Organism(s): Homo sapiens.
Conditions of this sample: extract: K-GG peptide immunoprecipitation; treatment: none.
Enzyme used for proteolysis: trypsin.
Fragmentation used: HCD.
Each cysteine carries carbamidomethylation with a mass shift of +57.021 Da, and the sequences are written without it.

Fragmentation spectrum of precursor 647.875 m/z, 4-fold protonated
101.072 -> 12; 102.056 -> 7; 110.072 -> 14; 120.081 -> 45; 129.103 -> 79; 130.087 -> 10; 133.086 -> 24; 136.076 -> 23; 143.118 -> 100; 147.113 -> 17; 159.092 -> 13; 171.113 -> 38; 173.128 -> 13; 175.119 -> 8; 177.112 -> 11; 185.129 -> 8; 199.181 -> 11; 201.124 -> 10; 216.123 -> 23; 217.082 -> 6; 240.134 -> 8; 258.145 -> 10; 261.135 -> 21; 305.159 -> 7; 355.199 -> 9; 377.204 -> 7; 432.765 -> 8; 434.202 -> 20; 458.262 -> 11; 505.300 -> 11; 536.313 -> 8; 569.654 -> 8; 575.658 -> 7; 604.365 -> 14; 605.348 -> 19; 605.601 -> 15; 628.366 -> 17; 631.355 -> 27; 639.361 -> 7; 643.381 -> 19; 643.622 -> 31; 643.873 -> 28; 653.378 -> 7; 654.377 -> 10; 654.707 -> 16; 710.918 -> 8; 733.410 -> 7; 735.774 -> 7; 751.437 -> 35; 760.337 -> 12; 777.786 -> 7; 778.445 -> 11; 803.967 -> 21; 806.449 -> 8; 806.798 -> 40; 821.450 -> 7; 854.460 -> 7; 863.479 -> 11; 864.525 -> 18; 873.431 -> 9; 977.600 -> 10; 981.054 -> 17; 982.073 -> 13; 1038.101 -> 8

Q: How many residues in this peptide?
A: 22 residues.

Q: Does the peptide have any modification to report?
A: No, none to report.

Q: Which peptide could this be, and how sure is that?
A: GLSEKLPEKWESVKLLFVKTEK
Reliability: 99%

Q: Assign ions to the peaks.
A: 147.113 = y1, 377.204 = y3, 505.300 = y4, 604.365 = y5, 751.437 = y6, 864.525 = y7, 432.765 = y7(2+), 977.600 = y8, 710.918 = y12(2+), 803.967 = y13(2+), 536.313 = y13(3+), 981.054 = y16(2+), 654.377 = y16(3+), 777.786 = y19(3+), 806.798 = y20(3+), 605.348 = y20(4+), 171.113 = b2, 258.145 = b3, 628.366 = b6, 854.460 = b8, 806.449 = b14(2+), 575.658 = b15(3+), 129.103 = y1-H2O, 130.087 = y1-NH3, 240.134 = b3-H2O, 143.118 = a2, 643.381 = p-H2O(4+), 643.622 = p-NH3(4+), 173.128 = internal LS-CO, 201.124 = internal LS, 217.082 = internal SE, 355.199 = internal PEK, 458.262 = internal LSEK, 102.056 = immonium E, 120.081 = immonium F, 159.092 = immonium W, 605.601 = y20(4+)+i, 643.873 = p-NH3(4+)+i, 654.707 = y16(3+)+i